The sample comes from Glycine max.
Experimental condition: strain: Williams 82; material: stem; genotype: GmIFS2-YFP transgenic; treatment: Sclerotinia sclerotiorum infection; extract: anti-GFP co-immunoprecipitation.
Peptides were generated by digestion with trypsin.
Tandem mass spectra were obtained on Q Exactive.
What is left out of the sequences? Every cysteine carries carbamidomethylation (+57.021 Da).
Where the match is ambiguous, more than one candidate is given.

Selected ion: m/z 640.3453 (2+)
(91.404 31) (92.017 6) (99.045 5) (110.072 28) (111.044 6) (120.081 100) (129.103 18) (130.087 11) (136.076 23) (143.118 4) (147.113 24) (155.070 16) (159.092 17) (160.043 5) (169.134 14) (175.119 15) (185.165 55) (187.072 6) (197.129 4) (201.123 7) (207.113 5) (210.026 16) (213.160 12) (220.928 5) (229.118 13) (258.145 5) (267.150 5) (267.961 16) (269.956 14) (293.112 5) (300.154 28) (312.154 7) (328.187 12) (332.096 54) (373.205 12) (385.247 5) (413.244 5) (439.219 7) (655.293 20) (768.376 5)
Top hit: VLDALLSEYEK (prob. 99%)
PTMs: none
Molecular formula: C58H94N12O20
Explained intensity: 35%
Bond coverage: 6 of 10
Precursor neutral mass: 1278.676 Da
Stretches of unproven order: V1-L2, A4-L5, S7-E8, Y9-E10
Peaks accounted for: y1-H2O at 129.10 | y1-NH3 at 130.09 | immonium Y at 136.08 | y1 at 147.11 | a2 at 185.17 | b2 at 213.16 | y2-H2O at 258.15 | LDA internal at 300.15 | b3 at 328.19 | ALLS internal at 385.25 | y3 at 439.22 | y5 at 655.29 | y6 at 768.38